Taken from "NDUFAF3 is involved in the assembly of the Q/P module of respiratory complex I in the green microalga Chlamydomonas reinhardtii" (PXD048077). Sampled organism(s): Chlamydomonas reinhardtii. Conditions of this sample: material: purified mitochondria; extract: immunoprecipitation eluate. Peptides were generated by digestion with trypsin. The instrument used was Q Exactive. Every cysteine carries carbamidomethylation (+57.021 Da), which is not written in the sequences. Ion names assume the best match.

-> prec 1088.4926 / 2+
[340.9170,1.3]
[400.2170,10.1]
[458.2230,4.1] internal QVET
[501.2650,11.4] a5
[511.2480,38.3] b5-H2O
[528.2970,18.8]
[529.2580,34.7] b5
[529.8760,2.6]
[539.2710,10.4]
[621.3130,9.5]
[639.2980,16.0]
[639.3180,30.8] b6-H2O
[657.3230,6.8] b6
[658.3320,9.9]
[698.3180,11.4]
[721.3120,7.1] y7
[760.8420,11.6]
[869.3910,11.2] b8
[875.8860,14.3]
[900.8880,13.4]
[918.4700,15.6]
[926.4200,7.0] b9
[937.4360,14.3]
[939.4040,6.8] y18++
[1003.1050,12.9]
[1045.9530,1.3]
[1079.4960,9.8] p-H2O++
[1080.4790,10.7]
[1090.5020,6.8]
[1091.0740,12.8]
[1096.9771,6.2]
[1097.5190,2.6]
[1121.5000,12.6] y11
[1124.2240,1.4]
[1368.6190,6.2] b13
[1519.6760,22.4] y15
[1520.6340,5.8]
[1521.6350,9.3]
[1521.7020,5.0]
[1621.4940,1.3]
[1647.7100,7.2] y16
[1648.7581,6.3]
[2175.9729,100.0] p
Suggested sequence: AQVETQPDGELAESSADDASR
Match confidence: probable, 90%
PTMs: none
Elemental formula: C86H138N26O40
Calculated monoisotopic mass: 2174.9564 Da
Matched intensity: 57%
Cleavages seen: 8 of 20
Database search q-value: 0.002
Neutral mass: 2174.971 Da